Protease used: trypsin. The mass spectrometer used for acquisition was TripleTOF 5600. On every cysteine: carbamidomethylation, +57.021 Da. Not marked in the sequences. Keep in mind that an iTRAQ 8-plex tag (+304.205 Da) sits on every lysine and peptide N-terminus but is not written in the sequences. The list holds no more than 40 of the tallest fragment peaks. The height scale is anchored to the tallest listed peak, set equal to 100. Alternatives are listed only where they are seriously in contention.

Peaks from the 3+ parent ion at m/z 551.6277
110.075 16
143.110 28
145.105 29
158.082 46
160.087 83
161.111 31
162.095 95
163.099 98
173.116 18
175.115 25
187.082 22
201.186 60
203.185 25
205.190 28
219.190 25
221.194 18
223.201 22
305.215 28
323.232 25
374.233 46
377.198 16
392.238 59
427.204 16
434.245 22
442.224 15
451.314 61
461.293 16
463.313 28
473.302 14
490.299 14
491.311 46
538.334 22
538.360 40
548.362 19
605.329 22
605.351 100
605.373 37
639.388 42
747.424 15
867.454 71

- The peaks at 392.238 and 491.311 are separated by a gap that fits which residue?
  The residue mass of valine (V) is 99.068, which matches the gap of 99.073.

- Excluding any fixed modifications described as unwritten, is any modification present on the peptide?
  Reportable modification: yes; oxidation on M6.

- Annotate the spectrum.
  392.238 is b_1+, 442.224 is y_5-H2O++, 451.314 is y_1+, 463.313 is a_2+, 473.302 is b_2-H2O+, 491.311 is b_2+, 538.360 is y_2+, 605.351 is b_3+, 639.388 is y_3+, 867.454 is b_5+

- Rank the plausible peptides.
  SVNFDM(ox)TSK
Confidence in the match: 99%

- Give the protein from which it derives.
  BRO1 domain-containing protein (PDCD6IP, A0ABI7WEA7), residues 575 to 583.

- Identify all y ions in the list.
  y1, y2 and y3.

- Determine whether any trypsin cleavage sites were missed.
  No missed cleavages.

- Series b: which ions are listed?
  b1, b2, b3 and b5.